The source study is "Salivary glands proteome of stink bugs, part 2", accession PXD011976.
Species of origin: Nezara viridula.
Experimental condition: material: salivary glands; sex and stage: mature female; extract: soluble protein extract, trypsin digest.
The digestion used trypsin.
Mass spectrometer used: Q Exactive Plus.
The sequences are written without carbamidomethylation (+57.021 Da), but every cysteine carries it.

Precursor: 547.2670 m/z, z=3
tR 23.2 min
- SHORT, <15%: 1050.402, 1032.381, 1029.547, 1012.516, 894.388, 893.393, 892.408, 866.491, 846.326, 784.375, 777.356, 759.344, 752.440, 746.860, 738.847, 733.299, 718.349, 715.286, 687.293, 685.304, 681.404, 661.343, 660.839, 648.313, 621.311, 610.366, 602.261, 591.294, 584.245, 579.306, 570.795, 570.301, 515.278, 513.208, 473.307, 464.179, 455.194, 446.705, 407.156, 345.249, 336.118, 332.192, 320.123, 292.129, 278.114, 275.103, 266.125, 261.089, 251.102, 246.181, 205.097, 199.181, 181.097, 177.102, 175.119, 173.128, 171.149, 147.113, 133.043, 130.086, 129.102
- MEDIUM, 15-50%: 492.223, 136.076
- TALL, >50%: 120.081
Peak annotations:
120.08  imm(F)
136.08  imm(Y)
584.25  b10(2+)
1029.55  y9
147.11  y1
129.10  y1-H2O
866.49  y8
320.12  b3
205.10  b2
746.86  y13(2+)
177.10  a2
130.09  y1-NH3
570.80  y10-NH3(2+)
610.37  y5
292.13  a3
752.44  y7
681.40  y6
246.18  y2
473.31  y4
515.28  y9(2+)
336.12  internal GDY
661.34  y11(2+) isotope
660.84  y11(2+)
455.19  internal YQY
718.35  y12(2+)
173.13  y3(2+)
579.31  y10(2+)
266.13  internal HQ
278.11  internal YN
345.25  y3
407.16  internal DYQ
464.18  internal GDYQ
1012.52  y9-NH3
Sequence: FGDYQYNAAHQVVK (0.99)
Mods: none
Precursor mass error: +0.1 ppm
Intensity explained: 69%
Bond coverage: 13 of 13
Neutral mass: 1638.779 Da
Stretches of unproven order: none